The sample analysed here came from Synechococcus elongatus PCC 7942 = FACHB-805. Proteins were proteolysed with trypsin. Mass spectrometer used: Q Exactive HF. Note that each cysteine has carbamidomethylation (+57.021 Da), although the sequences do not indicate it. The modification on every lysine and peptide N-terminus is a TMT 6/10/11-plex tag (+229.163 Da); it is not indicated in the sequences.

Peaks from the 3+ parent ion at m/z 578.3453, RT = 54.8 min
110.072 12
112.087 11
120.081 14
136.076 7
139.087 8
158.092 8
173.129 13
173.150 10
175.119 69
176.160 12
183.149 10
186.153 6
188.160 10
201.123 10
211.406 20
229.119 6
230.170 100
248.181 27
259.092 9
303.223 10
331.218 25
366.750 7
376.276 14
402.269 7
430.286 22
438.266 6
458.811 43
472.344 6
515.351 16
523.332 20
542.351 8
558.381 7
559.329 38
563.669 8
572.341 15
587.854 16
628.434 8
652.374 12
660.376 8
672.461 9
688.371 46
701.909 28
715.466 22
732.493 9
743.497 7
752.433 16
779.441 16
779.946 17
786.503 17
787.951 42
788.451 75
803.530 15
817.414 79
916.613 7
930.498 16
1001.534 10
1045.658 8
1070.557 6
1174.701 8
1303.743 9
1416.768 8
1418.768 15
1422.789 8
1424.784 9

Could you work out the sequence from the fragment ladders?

The precursor, m/z 578.3453 with charge state 3+, has neutral mass 1732.014 Da.

Take water plus a proton (19.018) as the start and read the y series from the C-terminus:
y1 175.119: +156.101 = R
y? 732.493: +557.374 = an unassigned stretch
y? 803.530: +71.037 = A
y? 916.613: +113.083 = L/I
y? 1045.658: +129.045 = E
y? 1174.701: +129.043 = E
y? 1303.743: +129.042 = E
Between the last y ion and the whole peptide (MH+): 429.28 = a mass that would fit L/I + S, or T + V, after taking off the terminal +229.16

b ladder from the N-terminus, baseline proton = 1.007:
b1 331.218: +330.211 = T with the terminal +229.16
b2 430.286: +99.068 = V
b3 559.329: +129.043 = E
b4 688.371: +129.042 = E
b5 817.414: +129.043 = E
b6 930.498: +113.084 = L/I
b7 1001.534: +71.036 = A

These steps get as far as TVEEELA(557.374 Da)R, leaving the gaps open. L is written for L/I.

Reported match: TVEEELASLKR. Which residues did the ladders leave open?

SLK(+229.16) weighs 557.374, for the gap of 557.374.
Whole peptide: calculated 1732.014 Da, measured 1732.014.

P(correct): 0.99
Annotation:
immonium R-NH3 112.087
y1-NH3 158.092
int SL-CO 173.129
y1 175.119
int SL 201.123
int VE 229.119
whole tag 230.170
int EE 259.092
a1 303.223
b1 331.218
y4^2+ 366.750
y5^2+ 402.269
b2 430.286
y6^2+ 458.811
y2-NH3 515.351
y7^2+ 523.332
int SLK 558.381
b3 559.329
precursor-H2O^3+ 572.341
y8^2+ 587.854
y3-NH3 628.434
y9^2+ 652.374
a4 660.376
b4 688.371
y10^2+ 701.909
y4-NH3 715.466
y4 732.493
y5-NH3 786.503
y5 803.530
b5 817.414
y6 916.613
b6 930.498
b7 1001.534
y7 1045.658
b8-H2O 1070.557
y8 1174.701
y9 1303.743